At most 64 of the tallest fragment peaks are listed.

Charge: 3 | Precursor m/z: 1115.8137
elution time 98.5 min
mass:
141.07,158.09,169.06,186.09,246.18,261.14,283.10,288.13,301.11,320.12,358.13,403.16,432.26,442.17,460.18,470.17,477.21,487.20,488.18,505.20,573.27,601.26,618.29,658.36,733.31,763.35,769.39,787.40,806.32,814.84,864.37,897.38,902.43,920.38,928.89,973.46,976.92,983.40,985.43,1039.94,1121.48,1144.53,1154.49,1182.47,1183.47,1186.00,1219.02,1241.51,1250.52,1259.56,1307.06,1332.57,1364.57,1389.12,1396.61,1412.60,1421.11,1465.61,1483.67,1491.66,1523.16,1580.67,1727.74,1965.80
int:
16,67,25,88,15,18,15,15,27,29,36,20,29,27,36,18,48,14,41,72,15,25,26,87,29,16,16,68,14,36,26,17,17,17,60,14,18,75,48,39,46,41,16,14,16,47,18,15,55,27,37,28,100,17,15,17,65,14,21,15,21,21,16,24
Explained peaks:
a2 158.09
b2-NH3 169.06
b2 186.09
y2 246.18
b3-H2O 283.10
b3 301.11
internal DGF 320.12
b4 358.13
y3 432.26
a5 477.21
b5-H2O 487.20
b5-NH3 488.18
b5 505.20
b6-NH3 601.26
b6 618.29
y5 658.36
b7 733.31
y6-H2O 769.39
y6 787.40
y15++ 897.38
y7 902.43
y8 973.46
y17++ 983.40
y18++ 1039.94
y19++ 1121.48
y10 1144.53
y20++ 1186.00
y21-H2O++ 1241.51
y21++ 1250.52
y11 1259.56
y22++ 1307.06
y23-CH4SO++ 1332.57
y23++ 1364.57
y24-CH4SO++ 1389.12
y12 1396.61
y24-NH3++ 1412.60
y24++ 1421.11
y26++ 1523.16
y27++ 1580.67
y17 1965.80
Hits:
  NADGFIDLEEYIGDM[Oxidation]YSHDGNADEPEWVK, 99%
Modifications: oxidation on M15
Molecular formula: C146H205N35O54S
Matched intensity: 74%
Bond coverage: 21 of 28
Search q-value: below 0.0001
Source protein: Calumenin (CALU, Q3T0K1)
Protein's organism: Bos taurus
Measured neutral mass: 3344.419 Da

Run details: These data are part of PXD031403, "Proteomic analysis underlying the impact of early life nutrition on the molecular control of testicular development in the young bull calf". This one is from Bos taurus. The sample: material: testes parenchyma. Digestion of the proteins employed trypsin. The mass spectrometer used was Q Exactive, with HCD as the fragmentation method.